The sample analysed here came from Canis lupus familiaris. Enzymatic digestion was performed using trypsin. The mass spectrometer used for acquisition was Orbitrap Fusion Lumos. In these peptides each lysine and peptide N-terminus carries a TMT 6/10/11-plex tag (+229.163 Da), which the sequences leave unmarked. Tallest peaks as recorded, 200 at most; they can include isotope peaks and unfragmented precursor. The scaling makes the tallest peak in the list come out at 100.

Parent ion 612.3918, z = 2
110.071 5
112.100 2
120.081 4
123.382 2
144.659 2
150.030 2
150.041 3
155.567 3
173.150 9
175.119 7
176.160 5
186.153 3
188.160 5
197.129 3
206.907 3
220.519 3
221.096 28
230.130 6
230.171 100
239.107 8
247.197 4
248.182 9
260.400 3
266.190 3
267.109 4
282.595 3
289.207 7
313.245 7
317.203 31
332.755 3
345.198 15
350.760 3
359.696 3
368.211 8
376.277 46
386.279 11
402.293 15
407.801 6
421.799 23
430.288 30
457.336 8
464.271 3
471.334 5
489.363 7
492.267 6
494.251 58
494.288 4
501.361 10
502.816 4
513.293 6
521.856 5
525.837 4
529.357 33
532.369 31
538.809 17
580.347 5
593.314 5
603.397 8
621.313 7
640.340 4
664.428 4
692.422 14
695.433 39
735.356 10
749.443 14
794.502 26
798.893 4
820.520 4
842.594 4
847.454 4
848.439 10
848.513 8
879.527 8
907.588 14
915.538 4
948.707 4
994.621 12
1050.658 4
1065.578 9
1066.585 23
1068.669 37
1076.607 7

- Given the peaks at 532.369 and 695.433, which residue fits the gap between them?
  With a residue mass of 163.063, tyrosine (Y) matches the gap of 163.064.

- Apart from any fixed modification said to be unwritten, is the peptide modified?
  Negative.

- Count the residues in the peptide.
  Residues: 7.

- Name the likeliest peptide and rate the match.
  {"SIVYGVK": "99%"}

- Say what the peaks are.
  376.277 -> y(1), 532.369 -> y(3), 695.433 -> y(4), 794.502 -> y(5), 907.588 -> y(6), 317.203 -> b(1), 430.288 -> b(2), 529.357 -> b(3), 692.422 -> b(4), 749.443 -> b(5), 848.513 -> b(6), 457.336 -> y(2)-H2O, 289.207 -> a(1), 402.293 -> a(2), 501.361 -> a(3), 664.428 -> a(4), 820.520 -> a(6), 230.171 -> cleaved tag

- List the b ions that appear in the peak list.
  b1, b2, b3, b4, b5 and b6.